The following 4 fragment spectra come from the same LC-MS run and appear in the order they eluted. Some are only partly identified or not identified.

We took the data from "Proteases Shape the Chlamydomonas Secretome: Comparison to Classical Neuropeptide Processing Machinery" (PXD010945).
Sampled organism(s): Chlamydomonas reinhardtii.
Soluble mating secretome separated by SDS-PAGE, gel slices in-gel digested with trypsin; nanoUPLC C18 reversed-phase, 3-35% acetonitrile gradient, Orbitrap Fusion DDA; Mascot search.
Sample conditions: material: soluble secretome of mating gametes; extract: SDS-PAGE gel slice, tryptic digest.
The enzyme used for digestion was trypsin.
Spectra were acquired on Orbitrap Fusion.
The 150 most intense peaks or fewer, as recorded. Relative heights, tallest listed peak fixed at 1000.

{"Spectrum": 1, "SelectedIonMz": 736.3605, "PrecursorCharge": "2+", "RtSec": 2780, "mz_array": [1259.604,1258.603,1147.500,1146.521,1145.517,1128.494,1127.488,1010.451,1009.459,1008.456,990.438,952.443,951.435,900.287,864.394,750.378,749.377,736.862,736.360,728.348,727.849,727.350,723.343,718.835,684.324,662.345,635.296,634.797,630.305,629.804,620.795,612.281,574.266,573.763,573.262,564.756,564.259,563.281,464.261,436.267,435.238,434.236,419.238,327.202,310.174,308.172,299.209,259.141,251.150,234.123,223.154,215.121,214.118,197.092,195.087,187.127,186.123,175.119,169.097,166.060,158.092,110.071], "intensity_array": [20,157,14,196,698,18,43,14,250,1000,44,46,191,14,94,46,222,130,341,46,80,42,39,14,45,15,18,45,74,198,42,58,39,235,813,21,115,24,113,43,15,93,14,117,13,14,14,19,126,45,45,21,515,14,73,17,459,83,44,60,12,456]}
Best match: NVIHGSDSVESATR [99%]
Calculated mass: 1470.7063 Da
Cleavages seen: 9 of 13
Annotation:
| m/z | ion |
|---|---|
| 1008.46 | y10 |
| 573.26 | y11^2 |
| 1145.52 | y11 |
| 214.12 | b2 |
| 186.12 | a2 |
| 110.07 | H immonium |
| 736.36 | precursor^2 |
| 1009.46 | y10 iso1 |
| 573.76 | y11^2 iso1 |
| 749.38 | y7 |
| 629.80 | y12^2 |
| 1146.52 | y11 iso1 |
| 951.44 | y9 |
| 1258.60 | y12 |
| 736.86 | precursor^2 iso1 |
| 251.15 | int(IH) |
| 327.20 | b3 |
| 564.26 | y11-H2O^2 |
| 464.26 | b4 |
| 434.24 | y4 |
| 175.12 | y1 |
| 727.85 | precursor-NH3^2 |
| 630.31 | y12^2 iso1 |
| 195.09 | int(HG) |
| 952.44 | y9 iso1 |
| 728.35 | precursor-NH3^2 iso1 |
| 750.38 | y7 iso1 |
| 223.15 | int(IH-CO) |
| 990.44 | y10-H2O |
| 436.27 | a4 |
| 727.35 | precursor-H2O^2 |
| 620.80 | y12-H2O^2 |
| 723.34 | b7 |
| 574.27 | y11^2 iso2 |
| 563.28 | y5 |
| 564.76 | y11-H2O^2 iso1 |
| 215.12 | b2 iso1 |
| 1259.60 | y12 iso1 |
| 259.14 | y2-NH3 |
| 187.13 | a2 iso1 |
| 662.35 | y6 |
| 435.24 | y4 iso1 |
| 197.09 | b2-NH3 |
| 299.21 | a3 |
| 308.17 | int(IHG) |
| 310.17 | b3-NH3 |
| 158.09 | y1-NH3 |

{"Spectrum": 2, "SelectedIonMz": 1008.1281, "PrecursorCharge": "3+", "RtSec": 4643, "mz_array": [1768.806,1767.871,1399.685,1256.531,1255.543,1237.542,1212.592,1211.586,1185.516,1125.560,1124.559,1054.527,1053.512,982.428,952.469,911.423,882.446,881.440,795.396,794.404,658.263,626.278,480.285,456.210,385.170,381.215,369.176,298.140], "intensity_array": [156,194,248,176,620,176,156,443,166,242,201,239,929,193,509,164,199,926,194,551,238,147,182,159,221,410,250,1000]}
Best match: SDAPAESPSEAAAAPAEASTSATASGEQVSFK [90%]
Calculated mass: 3021.3687 Da
Cleavages seen: 11 of 31
Annotation:
| m/z | ion |
|---|---|
| 298.14 | int(PAE) |
| 1053.51 | y10 |
| 881.44 | y8 |
| 1255.54 | b14 |
| 794.40 | y7 |
| 952.47 | y9 |
| 1211.59 | y12 |
| 381.22 | y3 |
| 369.18 | int(APAE) |
| 1399.69 | y14 |
| 1125.56 | y11 iso1 |
| 658.26 | b7 |
| 385.17 | int(PAES) |
| 1124.56 | y11 |
| 882.45 | y8 iso1 |
| 1767.87 | y18 |
| 480.29 | y4 |
| 1237.54 | b14-H2O |
| 911.42 | y19-NH3^2 |
| 456.21 | int(PSEAA) |
| 1212.59 | y12 iso1 |

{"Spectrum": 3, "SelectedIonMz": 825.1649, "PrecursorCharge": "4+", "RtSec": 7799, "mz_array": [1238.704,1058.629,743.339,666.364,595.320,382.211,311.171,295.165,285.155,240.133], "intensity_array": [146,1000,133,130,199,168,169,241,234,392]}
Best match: AAAAPAAAAPAASASPAAAVAAAAADDKTAGDDLSAYL [60%]
Annotation:
| m/z | ion |
|---|---|
| 240.13 | int(AAP) |
| 295.17 | y2 |
| 285.16 | b4 |
| 595.32 | b8 |
| 311.17 | int(AAAP) |
| 382.21 | b5 |
| 666.36 | b9 |

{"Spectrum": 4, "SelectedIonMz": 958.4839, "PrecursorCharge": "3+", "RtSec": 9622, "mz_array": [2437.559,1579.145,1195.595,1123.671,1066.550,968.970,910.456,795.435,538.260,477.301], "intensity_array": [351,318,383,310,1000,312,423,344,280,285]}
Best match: TLSSAAQTTIELDSLFEGVDFATSITR [60%]
Annotation:
| m/z | ion |
|---|---|
| 1066.55 | y10 |
| 910.46 | y8 |
| 1195.60 | y11 |
| 795.44 | y7 |